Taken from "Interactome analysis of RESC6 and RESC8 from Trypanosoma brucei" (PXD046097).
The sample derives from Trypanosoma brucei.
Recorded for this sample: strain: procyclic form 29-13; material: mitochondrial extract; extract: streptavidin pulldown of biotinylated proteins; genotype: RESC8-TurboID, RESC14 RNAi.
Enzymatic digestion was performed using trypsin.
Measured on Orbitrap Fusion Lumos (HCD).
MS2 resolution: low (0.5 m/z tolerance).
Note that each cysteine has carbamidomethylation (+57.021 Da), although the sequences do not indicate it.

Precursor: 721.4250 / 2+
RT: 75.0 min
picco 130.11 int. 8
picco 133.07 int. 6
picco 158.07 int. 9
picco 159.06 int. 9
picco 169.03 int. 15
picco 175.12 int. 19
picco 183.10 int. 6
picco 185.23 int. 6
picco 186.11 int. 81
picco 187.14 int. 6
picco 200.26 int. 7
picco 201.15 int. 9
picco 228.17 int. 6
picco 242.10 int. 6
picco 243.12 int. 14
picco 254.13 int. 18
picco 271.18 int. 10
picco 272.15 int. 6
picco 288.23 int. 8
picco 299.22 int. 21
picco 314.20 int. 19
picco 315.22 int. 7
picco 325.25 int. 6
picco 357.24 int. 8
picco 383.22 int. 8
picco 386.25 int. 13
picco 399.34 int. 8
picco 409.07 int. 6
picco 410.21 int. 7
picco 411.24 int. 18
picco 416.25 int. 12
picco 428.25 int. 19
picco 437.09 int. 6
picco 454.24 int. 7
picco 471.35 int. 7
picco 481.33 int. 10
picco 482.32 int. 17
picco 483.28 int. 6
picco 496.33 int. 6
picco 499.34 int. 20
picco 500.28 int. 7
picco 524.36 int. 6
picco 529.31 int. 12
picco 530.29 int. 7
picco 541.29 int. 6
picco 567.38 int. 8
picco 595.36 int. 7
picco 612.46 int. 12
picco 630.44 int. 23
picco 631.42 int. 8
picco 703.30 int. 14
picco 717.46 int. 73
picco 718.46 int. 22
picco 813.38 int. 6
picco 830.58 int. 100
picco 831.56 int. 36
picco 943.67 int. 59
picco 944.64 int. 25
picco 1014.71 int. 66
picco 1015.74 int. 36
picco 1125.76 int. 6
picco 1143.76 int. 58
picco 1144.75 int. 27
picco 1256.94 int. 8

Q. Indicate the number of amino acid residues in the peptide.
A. It has 13 residues.

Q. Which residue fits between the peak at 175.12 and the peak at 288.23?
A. The residue mass of leucine or isoleucine (L/I) is 113.08, which matches the gap of 113.11.

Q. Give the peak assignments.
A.
mz,ion
175.12,y(1) +R
288.23,y(2) +I
416.25,y(3) +Q
529.31,y(4) +L
630.44,y(5) +T
717.46,y(6) +S
830.58,y(7) +L
943.67,y(8) +I
1014.71,y(9) +A
1143.76,y(10) +E
1256.94,y(11) +I
186.11,b(2) +AN
299.22,b(3) +I
428.25,b(4) +E
499.34,b(5) +A
399.34,y(3)-NH3
1125.76,y(10)-H2O
169.03,b(2)-NH3
410.21,b(4)-H2O
411.24,b(4)-NH3
481.33,b(5)-H2O
482.32,b(5)-NH3
595.36,b(6)-NH3
471.35,a(5)
158.07,a(2) or y(1)-NH3
271.18,a(3) or y(2)-NH3
612.46,b(6) or y(5)-H2O
483.28,b(5)-NH3 isotope
500.28,b(5) isotope
631.42,y(5) isotope
718.46,y(6) isotope
831.56,y(7) isotope
944.64,y(8) isotope
1015.74,y(9) isotope
1144.75,y(10) isotope

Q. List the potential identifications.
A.
- ANIEAILSTLQIR - 99%

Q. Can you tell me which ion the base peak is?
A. m/z 830.58 is y(7): the last 7 residues (LSTLQIR), charge 1+.

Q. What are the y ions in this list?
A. y1, y2, y3, y4, y5, y6, y7, y8, y9, y10 and y11.

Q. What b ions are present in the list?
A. b2, b3, b4 and b5.

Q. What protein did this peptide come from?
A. Uncharacterized protein (Tb10.6k15.2670, Q38AH6), residues 482 to 494.